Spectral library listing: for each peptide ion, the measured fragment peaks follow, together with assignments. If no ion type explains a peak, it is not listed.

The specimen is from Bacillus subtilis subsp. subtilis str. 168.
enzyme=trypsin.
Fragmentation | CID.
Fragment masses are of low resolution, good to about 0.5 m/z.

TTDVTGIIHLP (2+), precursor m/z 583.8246
  [300.11, 0.12] [b3-H2O]
  [318.20, 0.20] [b3]
  [366.36, 0.22] [y3]
  [417.28, 0.25] [b4]
  [479.30, 0.42] [y4]
  [500.25, 0.25] [b5-H2O]
  [518.31, 0.30] [b5]
  [547.35, 0.13] [a6]
  [557.34, 0.11] [b6-H2O]
  [574.77, 0.52] [prec-H2O(2+)]
  [649.45, 0.72] [y6]
  [650.55, 0.14] [y6 iso1]
  [670.50, 0.17] [b7-H2O]
  [688.48, 0.26] [b7]
  [750.50, 1.00] [y7]
  [783.49, 0.12] [b8-H2O]
  [801.59, 0.20] [b8]
  [849.66, 0.23] [y8]
  [938.59, 0.24] [b9]
  [964.62, 0.66] [y9]
  [1051.70, 0.52] [b10]
How sure: 0.99

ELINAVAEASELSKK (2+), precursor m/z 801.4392
  [362.30, 0.05] [y3]
  [452.28, 0.06] [b4-H2O]
  [475.36, 0.07] [y4]
  [523.28, 0.35] [b5-H2O]
  [541.33, 0.10] [b5]
  [604.52, 0.08] [y5]
  [622.35, 0.09] [b6-H2O]
  [640.34, 0.10] [b6]
  [671.58, 0.08] [y13-H2O(2+)]
  [680.62, 0.43] [y13(2+)]
  [691.51, 0.19] [y6]
  [692.47, 0.06] [y6 iso1]
  [737.18, 0.09] [y14(2+)]
  [762.45, 0.34] [y7]
  [763.54, 0.12] [y7 iso1]
  [792.62, 0.90] [prec-H2O(2+)]
  [891.56, 0.35] [y8]
  [892.63, 0.16] [y8 iso1]
  [911.43, 0.06] [b9]
  [962.61, 1.00] [y9]
  [963.59, 0.57] [y9 iso1]
  [1061.66, 0.55] [y10]
  [1062.66, 0.29] [y10 iso1]
  [1132.70, 0.18] [y11]
  [1133.76, 0.11] [y11 iso1]
  [1246.76, 0.26] [y12]
  [1247.74, 0.16] [y12 iso1]
How sure: 0.99